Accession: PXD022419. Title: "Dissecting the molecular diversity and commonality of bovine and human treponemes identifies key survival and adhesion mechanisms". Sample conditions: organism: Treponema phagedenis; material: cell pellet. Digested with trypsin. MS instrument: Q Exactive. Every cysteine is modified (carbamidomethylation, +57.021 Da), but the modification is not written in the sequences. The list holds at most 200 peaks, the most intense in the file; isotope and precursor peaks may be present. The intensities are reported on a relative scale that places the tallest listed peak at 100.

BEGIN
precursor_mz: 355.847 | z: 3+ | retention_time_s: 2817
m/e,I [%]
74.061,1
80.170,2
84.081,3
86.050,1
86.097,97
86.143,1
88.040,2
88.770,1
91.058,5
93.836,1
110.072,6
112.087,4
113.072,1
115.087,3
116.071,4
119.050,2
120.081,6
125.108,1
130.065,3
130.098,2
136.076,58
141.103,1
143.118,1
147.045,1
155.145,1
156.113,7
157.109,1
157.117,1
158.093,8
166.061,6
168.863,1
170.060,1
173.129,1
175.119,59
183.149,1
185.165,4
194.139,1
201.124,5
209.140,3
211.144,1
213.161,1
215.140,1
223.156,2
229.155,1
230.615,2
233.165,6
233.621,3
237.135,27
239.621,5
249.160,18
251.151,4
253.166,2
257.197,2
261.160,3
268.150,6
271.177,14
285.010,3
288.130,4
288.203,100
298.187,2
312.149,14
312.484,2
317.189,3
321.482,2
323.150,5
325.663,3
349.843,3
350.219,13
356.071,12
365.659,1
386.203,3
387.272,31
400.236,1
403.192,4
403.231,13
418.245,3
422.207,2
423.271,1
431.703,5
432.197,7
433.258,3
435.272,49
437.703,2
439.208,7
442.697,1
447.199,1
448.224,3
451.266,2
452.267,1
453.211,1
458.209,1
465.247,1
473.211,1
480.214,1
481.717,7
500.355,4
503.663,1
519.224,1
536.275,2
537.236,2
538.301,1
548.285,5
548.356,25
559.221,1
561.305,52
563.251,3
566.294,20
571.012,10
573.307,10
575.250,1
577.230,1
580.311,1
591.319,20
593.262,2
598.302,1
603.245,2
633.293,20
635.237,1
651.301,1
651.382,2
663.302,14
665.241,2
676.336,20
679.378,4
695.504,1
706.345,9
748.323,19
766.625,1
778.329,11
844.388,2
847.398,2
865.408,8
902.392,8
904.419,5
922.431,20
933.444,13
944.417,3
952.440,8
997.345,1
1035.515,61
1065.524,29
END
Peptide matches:
1) LSPLVDDIR with a calcium ion in place of two protons (+37.947 Da); the site is not settled (0.90)
Source protein: glycerophosphodiester phosphodiesterase (glpQ, A0AAE6IW36); Location: 292-300; Neutral mass: 1064.519 Da
Peaks accounted for:
y1	175.12
y2	288.20
y3	403.23
y7	865.41
y8	952.44
b2	201.12
b6	663.30
b7	778.33
y1-H2O	157.11
y1-NH3	158.09
y2-NH3	271.18
y3-NH3	386.20
y7-H2O	847.40
a2	173.13
precursor-H2O³⁺	349.84
precursor	1065.52
imm(L/I)	86.10
imm(D)	88.04
imm(R-NH3)	112.09